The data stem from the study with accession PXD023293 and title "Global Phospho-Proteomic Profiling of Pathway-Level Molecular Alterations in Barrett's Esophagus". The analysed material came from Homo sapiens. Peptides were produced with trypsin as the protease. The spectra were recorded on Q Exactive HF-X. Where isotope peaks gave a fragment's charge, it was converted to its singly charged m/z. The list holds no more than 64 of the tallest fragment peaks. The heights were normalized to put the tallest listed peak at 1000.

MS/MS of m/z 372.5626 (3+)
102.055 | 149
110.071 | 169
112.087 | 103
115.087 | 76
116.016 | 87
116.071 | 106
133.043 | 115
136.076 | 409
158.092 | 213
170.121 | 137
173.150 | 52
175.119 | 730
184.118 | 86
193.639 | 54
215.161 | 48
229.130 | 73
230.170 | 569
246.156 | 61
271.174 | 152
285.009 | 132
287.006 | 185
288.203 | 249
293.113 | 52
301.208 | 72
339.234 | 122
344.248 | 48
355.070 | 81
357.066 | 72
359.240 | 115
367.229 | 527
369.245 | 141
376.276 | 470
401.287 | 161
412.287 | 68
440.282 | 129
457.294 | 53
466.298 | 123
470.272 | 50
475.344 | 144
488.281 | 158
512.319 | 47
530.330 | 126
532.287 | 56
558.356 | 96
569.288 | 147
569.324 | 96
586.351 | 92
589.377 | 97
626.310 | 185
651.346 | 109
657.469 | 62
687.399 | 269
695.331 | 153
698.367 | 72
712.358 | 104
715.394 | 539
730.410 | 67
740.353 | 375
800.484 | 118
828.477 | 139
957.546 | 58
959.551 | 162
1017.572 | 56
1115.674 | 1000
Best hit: (+229.16)-RAEEILR
Certainty: 98%
Elemental formula: C45[13C]4H87N14[15N]O14 | Bonds covered: 5 of 6 | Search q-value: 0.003 | Taxon: Homo sapiens | Measured neutral mass: 1114.666 Da | Order not fixed by the main ion series: A2-E3
Fragment matches:
102.055 imm(E)
112.087 imm(R-NH3)
158.092 y1-NH3
175.119 y1
193.639 b1²⁺
230.170 whole tag
271.174 y2-NH3
288.203 y2
401.287 y3
440.282 b2-NH3
512.319 y4-H2O
530.330 y4
558.356 a3
569.324 b3-NH3
586.351 b3
687.399 a4
698.367 b4-NH3
715.394 b4
730.410 y6
800.484 a5
828.477 b5
1115.674 p